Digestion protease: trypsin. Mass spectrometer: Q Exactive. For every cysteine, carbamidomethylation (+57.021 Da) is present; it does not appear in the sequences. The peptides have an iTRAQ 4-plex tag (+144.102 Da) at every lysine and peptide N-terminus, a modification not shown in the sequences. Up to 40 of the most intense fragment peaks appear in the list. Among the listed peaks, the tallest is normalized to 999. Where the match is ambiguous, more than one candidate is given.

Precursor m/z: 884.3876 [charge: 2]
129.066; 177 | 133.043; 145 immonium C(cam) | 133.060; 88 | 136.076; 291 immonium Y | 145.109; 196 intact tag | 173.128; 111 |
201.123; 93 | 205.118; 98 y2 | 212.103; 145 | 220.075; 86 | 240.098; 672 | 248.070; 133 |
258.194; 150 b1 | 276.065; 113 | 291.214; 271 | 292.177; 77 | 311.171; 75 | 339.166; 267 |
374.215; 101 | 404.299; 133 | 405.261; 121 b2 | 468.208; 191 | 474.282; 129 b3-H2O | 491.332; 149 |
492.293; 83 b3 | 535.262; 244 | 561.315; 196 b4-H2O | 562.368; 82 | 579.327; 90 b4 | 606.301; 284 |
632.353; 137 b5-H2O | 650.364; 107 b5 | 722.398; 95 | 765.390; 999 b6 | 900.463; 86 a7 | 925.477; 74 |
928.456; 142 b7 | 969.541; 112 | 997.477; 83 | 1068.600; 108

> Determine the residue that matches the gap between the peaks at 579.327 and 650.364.
Observed 71.037, residue mass 71.037, matched to alanine (A).

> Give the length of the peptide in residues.
Peptide length = 14 residues.

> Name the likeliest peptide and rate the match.
LFSSADYCSLDCSV
Assignment confidence: 0.99

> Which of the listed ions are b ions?
b1, b2, b3, b4, b5, b6 and b7.

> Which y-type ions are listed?
y2.

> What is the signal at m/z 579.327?
You are looking at b4 at m/z 579.327, which corresponds to the first 4 residues (LFSS), charge 1+.